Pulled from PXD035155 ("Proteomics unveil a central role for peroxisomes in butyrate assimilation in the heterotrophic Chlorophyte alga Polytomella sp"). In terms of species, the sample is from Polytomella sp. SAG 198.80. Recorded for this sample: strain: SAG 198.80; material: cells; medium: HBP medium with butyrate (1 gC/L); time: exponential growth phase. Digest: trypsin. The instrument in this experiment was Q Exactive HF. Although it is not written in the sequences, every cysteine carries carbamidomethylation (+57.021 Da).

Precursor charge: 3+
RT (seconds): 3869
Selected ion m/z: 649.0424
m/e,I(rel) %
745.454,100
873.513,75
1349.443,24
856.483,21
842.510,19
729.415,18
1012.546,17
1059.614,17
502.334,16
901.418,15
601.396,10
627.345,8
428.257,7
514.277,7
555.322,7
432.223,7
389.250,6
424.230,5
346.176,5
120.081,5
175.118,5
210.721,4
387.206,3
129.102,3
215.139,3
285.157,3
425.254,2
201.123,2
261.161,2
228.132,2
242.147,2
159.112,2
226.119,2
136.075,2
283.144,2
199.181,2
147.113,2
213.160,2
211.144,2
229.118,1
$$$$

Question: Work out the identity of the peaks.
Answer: y1 +R (175.118), y3 +LT (389.250), y4 +L (502.334), y5 +V (601.396), y7 +GS (745.454), y8 +Q (873.513), y10 +SV (1059.614), b3 +IGN (285.157), b4 +F (432.223), y8-NH3 (856.483), y8-H2O++ (428.257), b6-NH3 (627.345), internal LS (201.123), internal LV (213.160), internal LT (215.139), internal VQ (228.132), internal VE (229.118), internal FL (261.161), imm(F) (120.081)

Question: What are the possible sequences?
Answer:
#1 IGNFLVELSVQGSVLLTR: 99%

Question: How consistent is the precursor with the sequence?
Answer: Using the theoretical m/z of 649.0421, one obtains an error of +0.5 ppm.